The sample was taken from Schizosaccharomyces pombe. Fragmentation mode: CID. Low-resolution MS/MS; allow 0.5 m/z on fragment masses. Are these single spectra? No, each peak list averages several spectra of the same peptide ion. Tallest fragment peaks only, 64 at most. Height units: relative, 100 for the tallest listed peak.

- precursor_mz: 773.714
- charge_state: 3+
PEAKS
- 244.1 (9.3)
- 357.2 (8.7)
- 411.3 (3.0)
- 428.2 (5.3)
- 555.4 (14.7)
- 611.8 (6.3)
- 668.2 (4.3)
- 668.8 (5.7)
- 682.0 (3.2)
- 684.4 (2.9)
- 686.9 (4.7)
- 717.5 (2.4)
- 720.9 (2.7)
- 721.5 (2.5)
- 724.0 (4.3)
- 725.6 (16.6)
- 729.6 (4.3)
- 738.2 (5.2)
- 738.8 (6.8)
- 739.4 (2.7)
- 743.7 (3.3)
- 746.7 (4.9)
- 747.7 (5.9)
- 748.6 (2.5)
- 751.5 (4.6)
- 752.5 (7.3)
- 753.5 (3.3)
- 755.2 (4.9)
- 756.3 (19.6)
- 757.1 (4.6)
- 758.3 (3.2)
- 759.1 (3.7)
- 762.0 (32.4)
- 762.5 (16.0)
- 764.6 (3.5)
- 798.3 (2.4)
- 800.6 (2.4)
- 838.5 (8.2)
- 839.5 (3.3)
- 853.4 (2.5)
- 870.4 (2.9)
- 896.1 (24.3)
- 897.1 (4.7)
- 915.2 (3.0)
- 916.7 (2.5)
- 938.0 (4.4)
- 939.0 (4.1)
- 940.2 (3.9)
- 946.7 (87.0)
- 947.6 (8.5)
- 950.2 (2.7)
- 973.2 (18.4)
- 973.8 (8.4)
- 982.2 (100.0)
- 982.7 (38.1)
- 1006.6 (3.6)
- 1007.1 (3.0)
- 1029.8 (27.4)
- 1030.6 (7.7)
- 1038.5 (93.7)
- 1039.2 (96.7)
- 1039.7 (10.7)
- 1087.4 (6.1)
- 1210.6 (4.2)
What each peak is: 684.4: y(5), 798.3: y(6), 555.4: y(9)²⁺, 611.8: y(10)²⁺, 725.6: y(12)²⁺, 838.5: y(14)²⁺, 896.1: y(15)²⁺, 946.7: y(16)²⁺, 982.2: y(17)²⁺, 1038.5: y(18)²⁺, 244.1: b(2), 357.2: b(3), 428.2: b(4), 870.4: b(8), 1210.6: b(11), 973.2: y(17)-H2O²⁺, 973.8: y(17)-NH3²⁺, 1029.8: y(18)-H2O²⁺, 853.4: b(8)-NH3
Peptide: DQLATDILNLIHSSNNEFM[Oxidation]K
Confidence: 0.99
Competing matches: none found
Modified residues: oxidation on M19
Cleavages seen: 10 of 19
Species: Schizosaccharomyces pombe